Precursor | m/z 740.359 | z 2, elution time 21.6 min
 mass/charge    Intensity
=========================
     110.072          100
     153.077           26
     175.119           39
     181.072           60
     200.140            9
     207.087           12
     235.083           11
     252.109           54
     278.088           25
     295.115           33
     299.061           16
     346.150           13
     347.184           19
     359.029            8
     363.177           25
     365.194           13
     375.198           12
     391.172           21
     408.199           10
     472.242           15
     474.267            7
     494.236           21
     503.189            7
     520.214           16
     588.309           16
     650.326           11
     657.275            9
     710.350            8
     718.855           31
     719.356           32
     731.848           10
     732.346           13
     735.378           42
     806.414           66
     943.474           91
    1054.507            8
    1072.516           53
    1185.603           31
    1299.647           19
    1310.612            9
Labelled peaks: 175.119 = y1 | 375.198 = y3 | 474.267 = y4 | 588.309 = y5 | 735.378 = y6 | 806.414 = y7 | 943.474 = y8 | 472.242 = y8^2 | 1072.516 = y9 | 1185.603 = y10 | 1299.647 = y11 | 650.326 = y11^2 | 181.072 = b1 | 295.115 = b2 | 408.199 = b3 | 1054.507 = y9-H2O | 278.088 = b2-NH3 | 391.172 = b3-NH3 | 520.214 = b4-NH3 | 657.275 = b5-NH3 | 153.077 = a1 | 731.848 = precursor-NH3^2 | 494.236 = int NLEH | 110.072 = Imm-H | 732.346 = precursor-NH3^2 M+1
Putative peptide: [Carbamyl]-HNLEHAFNVAER, probability 0.99
Molecular formula: C63H94N22O20
Calculated monoisotopic mass: 1478.7015 Da
Intensity explained: 74%
Bonds covered: 10 of 11
Organism: Homo sapiens
Measured neutral mass: 1478.703 Da

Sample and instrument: This one is from Homo sapiens. Recorded for this sample: material: lung tissue; clinical group: adjacent non-tumor lung; method: label-free LC-MS/MS, Q Exactive, basic reversed-phase fractionation; fraction: bRPLC fraction 11. Proteolysis: trypsin. For these spectra the fragmentation method was HCD.